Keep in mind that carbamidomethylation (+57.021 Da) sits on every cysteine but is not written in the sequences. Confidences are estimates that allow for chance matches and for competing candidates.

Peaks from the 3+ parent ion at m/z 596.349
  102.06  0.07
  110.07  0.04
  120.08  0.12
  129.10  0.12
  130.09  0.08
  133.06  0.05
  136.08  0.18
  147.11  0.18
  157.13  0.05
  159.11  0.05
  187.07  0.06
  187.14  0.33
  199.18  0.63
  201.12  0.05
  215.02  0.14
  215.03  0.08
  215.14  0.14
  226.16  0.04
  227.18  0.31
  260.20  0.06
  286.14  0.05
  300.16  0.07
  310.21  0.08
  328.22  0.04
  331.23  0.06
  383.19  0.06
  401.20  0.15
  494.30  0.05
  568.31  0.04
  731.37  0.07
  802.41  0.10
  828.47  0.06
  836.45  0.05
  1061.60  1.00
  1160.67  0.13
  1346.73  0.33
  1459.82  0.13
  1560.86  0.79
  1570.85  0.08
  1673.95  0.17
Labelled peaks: y1 +K (147.11) | y2 +L (260.20) | y3 +A (331.23) | y4 +Y (494.30) | y7 +DQV (836.45) | y9 +PK (1061.60) | y10 +V (1160.67) | y12 +GE (1346.73) | y13 +L (1459.82) | y14 +T (1560.86) | y15 +L (1673.95) | b2 +IL (227.18) | b3 +T (328.22) | y1-H2O (129.10) | y1-NH3 (130.09) | y15-H2O²⁺ (828.47) | b3-H2O (310.21) | a2 (199.18) | internal GE (187.07) | internal LT-CO (187.14) | internal LT (215.14) | internal PK (226.16) | internal GEV (286.14) | internal LGE (300.16) | internal GEVP (383.19) | internal TLGE (401.20) | internal PKDQV (568.31) | internal PKDQVY (731.37) | imm(E) (102.06) | imm(Y) (136.08)
Proposed sequence: ILTLGEVPKDQVYALK
Conf.: 99%
Other possibilities: none close
PTMs: none
Source protein: Exportin-7 (XPO7, Q9UIA9)
Organism: Homo sapiens
Order taken from the database: G5-E6, P8-K9, D10-V12

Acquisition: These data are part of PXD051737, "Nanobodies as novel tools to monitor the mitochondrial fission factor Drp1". The sample derives from Homo sapiens. Conditions of this sample: strain: HEK293; material: cell lysate pull-down (bound fraction); extract: nanotrap immunoprecipitation. Proteolysis was carried out with trypsin. Instrument | Q Exactive HF. The peak lists were processed by MaxQuant, which moves fragments of known charge to their 1+ m/z.